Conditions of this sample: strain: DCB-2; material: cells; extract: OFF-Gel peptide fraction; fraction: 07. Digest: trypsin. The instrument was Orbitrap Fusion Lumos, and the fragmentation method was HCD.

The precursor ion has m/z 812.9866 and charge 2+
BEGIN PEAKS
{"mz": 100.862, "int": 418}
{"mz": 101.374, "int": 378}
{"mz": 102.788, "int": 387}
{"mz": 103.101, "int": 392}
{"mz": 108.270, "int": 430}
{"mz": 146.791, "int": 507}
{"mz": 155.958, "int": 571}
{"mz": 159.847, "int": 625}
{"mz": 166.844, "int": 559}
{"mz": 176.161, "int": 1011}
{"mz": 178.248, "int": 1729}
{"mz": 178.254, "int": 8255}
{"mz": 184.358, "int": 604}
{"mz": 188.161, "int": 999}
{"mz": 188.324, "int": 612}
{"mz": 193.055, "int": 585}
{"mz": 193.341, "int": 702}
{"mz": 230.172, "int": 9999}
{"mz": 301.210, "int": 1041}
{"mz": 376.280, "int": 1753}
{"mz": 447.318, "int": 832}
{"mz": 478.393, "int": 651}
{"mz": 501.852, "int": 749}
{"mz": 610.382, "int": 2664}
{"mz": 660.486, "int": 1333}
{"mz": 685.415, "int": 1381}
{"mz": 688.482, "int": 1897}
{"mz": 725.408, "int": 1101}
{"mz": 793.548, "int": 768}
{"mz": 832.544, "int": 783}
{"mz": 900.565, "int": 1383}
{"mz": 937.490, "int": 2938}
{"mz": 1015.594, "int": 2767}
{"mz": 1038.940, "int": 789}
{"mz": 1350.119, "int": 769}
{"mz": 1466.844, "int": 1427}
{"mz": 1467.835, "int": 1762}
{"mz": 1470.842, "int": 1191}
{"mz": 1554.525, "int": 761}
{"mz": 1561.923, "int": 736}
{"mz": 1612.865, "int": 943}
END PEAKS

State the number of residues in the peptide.
8 residues.

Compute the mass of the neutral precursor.
1623.959 Da, from (m/z − 1.00728) × 2.

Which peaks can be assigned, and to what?
ion	m/z
y1	376.280
y2	447.318
y3	610.382
y4	725.408
y6	937.490
b2	688.482
b4	900.565
b5	1015.594
a2	660.486
cleaved tag	230.172

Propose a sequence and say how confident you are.
[+229.1629]-TK[+229.1629]PDDYAK[+229.1629]
Estimated confidence: firm
Other possibilities: none

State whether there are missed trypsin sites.
No missed sites.

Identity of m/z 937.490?
m/z 937.490 represents y6, namely the last 6 residues (PDDYAK), charge 1+.